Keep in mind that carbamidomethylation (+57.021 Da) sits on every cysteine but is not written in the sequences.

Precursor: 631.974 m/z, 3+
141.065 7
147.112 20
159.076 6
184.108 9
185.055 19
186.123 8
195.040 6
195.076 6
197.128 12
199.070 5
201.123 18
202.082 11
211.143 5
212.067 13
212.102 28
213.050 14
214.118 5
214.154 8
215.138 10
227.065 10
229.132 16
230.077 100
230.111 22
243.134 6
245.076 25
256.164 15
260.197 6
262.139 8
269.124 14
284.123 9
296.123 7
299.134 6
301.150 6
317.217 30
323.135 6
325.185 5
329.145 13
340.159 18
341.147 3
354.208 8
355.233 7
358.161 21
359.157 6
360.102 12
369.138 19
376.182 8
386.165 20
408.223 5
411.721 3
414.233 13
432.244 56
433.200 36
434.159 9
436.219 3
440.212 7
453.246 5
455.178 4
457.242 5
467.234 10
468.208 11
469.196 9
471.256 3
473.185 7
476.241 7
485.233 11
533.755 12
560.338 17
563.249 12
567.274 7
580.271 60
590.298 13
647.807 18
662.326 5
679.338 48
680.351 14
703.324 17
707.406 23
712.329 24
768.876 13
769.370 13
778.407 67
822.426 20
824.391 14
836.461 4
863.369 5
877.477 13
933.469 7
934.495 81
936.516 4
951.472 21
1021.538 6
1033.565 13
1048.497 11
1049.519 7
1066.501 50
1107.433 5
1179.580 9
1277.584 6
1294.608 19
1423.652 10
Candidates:
  AGTQIEDIDEDFKN(deam)GLK	high, 99%
Modifications: deamidation on N14
Calculated mass: 1892.9004 Da
Cleavages seen: 14 of 16
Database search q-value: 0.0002
Residues the ladder does not order: A1-T3
Annotated peaks:
432.244  y4
1066.501  y9
317.217  y3
212.102  b3-H2O
712.329  y12^2+
707.406  y6
230.111  b3
358.161  int IED
951.472  y8
822.426  y7
147.112  y1
1294.608  y11
647.807  y11^2+
340.159  b4-H2O
703.324  y12-H2O^2+
560.338  y5
824.391  y14-NH3^2+
590.298  y10^2+
414.233  y4-H2O
768.876  y13^2+
360.102  int DED
533.755  y9^2+
1048.497  y9-H2O
467.234  y8-H2O^2+
1423.652  y12
1179.580  y10
354.208  y6^2+
933.469  y8-H2O
473.185  int EDID
476.241  y8^2+
1277.584  y11-NH3
260.197  y2
301.150  int KN(deam)G
453.246  b5-H2O
341.147  b4-NH3
411.721  y7^2+
471.256  b5

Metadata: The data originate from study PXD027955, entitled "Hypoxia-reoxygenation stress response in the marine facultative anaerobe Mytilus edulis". Taxon: Mytilus edulis. Sample conditions: material: digestive gland mitochondria; extract: phosphoprotein enrichment; treatment: hypoxia-reoxygenation (10 min anoxia, 15 min reoxygenation). Protein cleavage by trypsin. What were the spectra measured on? Q Exactive.